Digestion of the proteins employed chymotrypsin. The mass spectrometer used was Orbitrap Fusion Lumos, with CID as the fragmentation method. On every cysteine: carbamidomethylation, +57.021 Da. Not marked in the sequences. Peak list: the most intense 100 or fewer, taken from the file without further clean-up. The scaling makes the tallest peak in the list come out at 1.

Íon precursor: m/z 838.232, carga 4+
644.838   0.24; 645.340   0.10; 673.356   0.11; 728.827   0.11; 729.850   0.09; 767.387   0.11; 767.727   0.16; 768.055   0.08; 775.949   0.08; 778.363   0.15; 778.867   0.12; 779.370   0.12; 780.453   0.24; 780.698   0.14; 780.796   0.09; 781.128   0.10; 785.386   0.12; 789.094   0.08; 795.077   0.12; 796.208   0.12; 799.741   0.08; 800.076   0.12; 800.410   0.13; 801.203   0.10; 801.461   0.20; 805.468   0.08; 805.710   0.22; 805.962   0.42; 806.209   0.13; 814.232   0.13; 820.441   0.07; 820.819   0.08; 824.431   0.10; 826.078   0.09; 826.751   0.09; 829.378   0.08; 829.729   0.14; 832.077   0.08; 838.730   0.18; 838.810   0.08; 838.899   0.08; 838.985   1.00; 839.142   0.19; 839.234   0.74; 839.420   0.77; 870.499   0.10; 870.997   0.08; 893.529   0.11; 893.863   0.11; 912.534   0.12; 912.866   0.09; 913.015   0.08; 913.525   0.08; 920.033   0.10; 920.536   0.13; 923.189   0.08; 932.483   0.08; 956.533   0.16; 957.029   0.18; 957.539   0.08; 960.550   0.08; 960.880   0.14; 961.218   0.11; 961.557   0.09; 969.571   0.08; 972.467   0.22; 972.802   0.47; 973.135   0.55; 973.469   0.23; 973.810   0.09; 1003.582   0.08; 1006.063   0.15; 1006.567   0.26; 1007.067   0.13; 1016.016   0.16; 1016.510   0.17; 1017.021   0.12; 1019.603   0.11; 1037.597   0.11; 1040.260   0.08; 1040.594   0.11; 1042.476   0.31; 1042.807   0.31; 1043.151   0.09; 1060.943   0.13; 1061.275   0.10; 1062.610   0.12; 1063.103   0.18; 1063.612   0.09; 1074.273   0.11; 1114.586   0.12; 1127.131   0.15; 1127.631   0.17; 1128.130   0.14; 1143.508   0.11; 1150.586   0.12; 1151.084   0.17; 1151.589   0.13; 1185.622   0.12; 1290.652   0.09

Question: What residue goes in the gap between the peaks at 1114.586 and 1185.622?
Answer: Spacing 71.036 -> alanine (A), residue mass 71.037.

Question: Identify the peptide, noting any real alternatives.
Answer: GIATKINKGTIEIVSDVVVVKAGERVGPSQATL
Estimated confidence: 99%

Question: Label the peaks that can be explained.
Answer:
ion	m/z
y7	673.36
y16^2+	805.96
b17^2+	870.50
b17^2+ isotope	871.00
y18^2+	913.02
y18^2+ isotope	913.53
b18^2+	920.03
b18^2+ isotope	920.54
y19^2+	956.53
y19^2+ isotope	957.03
y19^2+ 2nd isotope	957.54
y28^3+	960.55
y28^3+ isotope	960.88
y28^3+ 2nd isotope	961.22
y28^3+ 3rd isotope	961.56
b19^2+	969.57
y20^2+	1006.06
y20^2+ isotope	1006.57
y20^2+ 2nd isotope	1007.07
y21^2+	1062.61
y21^2+ isotope	1063.10
y21^2+ 2nd isotope	1063.61
y11	1114.59
y22^2+	1127.13
y22^2+ isotope	1127.63
y22^2+ 2nd isotope	1128.13
y12	1185.62

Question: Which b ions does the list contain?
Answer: b17, b18 and b19.